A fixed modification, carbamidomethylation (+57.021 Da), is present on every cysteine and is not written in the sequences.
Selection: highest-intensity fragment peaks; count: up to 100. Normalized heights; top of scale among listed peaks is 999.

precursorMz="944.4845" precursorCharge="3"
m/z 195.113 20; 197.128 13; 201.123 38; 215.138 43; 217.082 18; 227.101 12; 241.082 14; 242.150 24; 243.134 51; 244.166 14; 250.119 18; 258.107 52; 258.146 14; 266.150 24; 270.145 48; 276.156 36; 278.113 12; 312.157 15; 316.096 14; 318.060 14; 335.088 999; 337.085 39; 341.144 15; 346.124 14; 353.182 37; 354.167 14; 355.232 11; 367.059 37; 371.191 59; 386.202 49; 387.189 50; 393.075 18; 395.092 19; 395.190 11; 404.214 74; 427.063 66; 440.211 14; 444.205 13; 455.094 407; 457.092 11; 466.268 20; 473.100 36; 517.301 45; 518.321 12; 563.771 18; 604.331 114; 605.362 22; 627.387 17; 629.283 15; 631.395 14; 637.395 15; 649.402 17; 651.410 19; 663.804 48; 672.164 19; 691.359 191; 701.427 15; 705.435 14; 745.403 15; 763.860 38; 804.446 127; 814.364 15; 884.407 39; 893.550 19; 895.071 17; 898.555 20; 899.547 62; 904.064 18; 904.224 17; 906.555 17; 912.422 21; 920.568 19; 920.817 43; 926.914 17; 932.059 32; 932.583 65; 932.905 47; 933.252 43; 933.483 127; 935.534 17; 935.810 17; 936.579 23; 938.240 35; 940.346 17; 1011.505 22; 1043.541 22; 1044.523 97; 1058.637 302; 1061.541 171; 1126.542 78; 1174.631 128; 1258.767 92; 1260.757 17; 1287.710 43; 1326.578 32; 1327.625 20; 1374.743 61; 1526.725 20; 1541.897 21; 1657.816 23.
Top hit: LESNKPAGDVDMSLSLLQEISSLQEK
ID confidence: 99%
Mods: none; Theoretical neutral mass: 2830.4270 Da; Backbone bonds with an ion: 16 of 25; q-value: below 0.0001; Observed mass: 2830.432 Da; Stretches of unproven order: L1-E2, S3-N4, K5-V10, S13-L14, E25-K26
Matched peaks: 215.138 is a2, 243.134 is b2, 258.146 is y2-H2O, 276.156 is y2, 312.157 is b3-H2O, 341.144 is internal PAGD, 353.182 is internal LQE-H2O, 355.232 is internal LLQ, 371.191 is internal LQE, 386.202 is y3-H2O, 387.189 is y3-NH3, 404.214 is y3, 440.211 is internal PAGDV, 444.205 is b4, 517.301 is y4, 563.771 is b11++, 604.331 is y5, 629.283 is b12++, 663.804 is b13-H2O++, 691.359 is y6, 763.860 is b15-H2O++, 804.446 is y7, 933.483 is y8, 1011.505 is b10, 1043.541 is y9-H2O, 1044.523 is y9-NH3, 1061.541 is y9, 1126.542 is b11, 1174.631 is y10, 1287.710 is y11, 1326.578 is b13-H2O, 1374.743 is y12, 1526.725 is b15-H2O, 1657.816 is b16

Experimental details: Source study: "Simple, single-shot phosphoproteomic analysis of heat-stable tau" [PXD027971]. The study's record names Macaca mulatta and Rattus norvegicus. Recorded for this sample: material: dorsolateral prefrontal cortex; time: 25.3 years of age; age group: aged; extract: heat-stable fraction, total lysate (unenriched). Digest: trypsin. Acquisition instrument: Q Exactive.